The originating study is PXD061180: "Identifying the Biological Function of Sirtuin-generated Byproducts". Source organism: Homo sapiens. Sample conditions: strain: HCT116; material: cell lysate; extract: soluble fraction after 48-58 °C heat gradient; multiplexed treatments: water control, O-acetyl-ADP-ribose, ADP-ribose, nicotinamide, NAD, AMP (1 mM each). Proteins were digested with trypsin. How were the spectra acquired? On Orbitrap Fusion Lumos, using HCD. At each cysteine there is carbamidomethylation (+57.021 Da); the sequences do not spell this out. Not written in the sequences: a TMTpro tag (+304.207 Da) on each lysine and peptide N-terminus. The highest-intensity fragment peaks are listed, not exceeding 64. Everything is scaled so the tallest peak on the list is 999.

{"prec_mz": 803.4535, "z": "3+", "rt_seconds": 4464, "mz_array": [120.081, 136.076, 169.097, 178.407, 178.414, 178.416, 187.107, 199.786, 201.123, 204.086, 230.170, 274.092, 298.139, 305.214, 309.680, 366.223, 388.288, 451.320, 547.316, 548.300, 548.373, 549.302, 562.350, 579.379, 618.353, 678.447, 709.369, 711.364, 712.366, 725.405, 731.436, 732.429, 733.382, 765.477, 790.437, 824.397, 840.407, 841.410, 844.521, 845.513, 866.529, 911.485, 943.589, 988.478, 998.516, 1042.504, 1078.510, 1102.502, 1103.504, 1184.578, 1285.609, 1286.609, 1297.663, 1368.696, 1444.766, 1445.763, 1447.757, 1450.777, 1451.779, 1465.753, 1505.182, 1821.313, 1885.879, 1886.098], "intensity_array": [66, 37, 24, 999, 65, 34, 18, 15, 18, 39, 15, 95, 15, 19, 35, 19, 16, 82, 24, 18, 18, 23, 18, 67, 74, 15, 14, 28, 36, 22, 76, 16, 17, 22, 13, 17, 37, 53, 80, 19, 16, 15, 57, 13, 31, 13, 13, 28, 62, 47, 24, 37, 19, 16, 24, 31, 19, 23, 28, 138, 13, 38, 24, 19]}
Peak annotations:
  725.405 y7
  911.485 y8
  998.516 y9
  1184.578 y11
  1297.663 y12
  1368.696 y13
  1465.753 y14
  733.382 y14^2
  547.316 b2
  618.353 b3
  731.436 b4
  844.521 b5
  943.589 b6
  305.214 tag ion
Interpretation: NQALLVPALGESWGHAATIR
Confidence in the match: firm
Could also be: nothing close
PTMs: only the fixed ones
Chemical formula: C102[13C]7H175N29[15N]2O30
Cleavages seen: 11 of 19
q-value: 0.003
Protein's organism: Homo sapiens
Residues whose order the peaks leave open: N1-Q2, G10-E11, G14-R20